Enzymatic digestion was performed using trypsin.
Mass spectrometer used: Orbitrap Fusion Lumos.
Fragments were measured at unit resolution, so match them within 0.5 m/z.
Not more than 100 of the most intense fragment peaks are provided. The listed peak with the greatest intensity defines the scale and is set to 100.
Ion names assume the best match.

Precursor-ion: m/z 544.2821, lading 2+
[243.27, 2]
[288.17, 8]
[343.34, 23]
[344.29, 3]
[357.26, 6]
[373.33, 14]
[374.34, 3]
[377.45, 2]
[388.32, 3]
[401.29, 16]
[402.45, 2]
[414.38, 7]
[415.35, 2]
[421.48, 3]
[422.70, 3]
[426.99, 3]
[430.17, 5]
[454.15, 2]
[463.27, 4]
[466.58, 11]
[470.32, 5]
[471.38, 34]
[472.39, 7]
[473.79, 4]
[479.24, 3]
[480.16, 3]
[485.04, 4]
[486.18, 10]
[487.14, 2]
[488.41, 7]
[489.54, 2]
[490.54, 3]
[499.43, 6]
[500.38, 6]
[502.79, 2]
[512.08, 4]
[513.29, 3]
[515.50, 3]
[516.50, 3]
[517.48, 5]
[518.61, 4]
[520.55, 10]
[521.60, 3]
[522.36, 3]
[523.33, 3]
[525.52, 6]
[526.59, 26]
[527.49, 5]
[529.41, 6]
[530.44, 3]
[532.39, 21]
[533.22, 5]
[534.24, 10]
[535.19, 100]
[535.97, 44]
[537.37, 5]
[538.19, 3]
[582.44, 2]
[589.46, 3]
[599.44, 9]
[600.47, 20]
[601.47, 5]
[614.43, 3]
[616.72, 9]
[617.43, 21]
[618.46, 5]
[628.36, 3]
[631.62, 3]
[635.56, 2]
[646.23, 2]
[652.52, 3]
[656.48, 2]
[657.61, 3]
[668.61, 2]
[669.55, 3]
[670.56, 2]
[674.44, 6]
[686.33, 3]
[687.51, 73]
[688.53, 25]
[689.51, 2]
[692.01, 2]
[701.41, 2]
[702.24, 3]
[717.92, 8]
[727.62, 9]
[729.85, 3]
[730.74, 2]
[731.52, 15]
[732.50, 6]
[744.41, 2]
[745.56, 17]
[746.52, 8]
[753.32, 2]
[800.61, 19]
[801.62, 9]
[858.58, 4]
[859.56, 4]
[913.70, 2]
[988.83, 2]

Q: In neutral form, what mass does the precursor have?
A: Evaluating 2 × (m/z − 1.00728) gives 1086.550 Da.

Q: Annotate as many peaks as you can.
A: 343.34 y3, 414.38 y4, 471.38 y5, 600.47 y6, 687.51 y7, 800.61 y8, 466.58 y9^2+, 288.17 b3, 401.29 b4, 488.41 b5, 617.43 b6, 674.44 b7, 745.56 b8, 582.44 y6-H2O, 470.32 b5-H2O, 599.44 b6-H2O, 656.48 b7-H2O, 373.33 a4, 535.19 prec-H2O^2+, 402.45 b4 isotope, 415.35 y4 isotope, 472.39 y5 isotope, 489.54 b5 isotope, 601.47 y6 isotope, 618.46 b6 isotope, 688.53 y7 isotope, 746.52 b8 isotope, 801.62 y8 isotope

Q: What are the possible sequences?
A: {"VGMISEGAPAR": "almost certain, 99%"}

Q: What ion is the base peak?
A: For m/z 535.19, the assignment is prec-H2O^2+: the whole peptide after loss of water.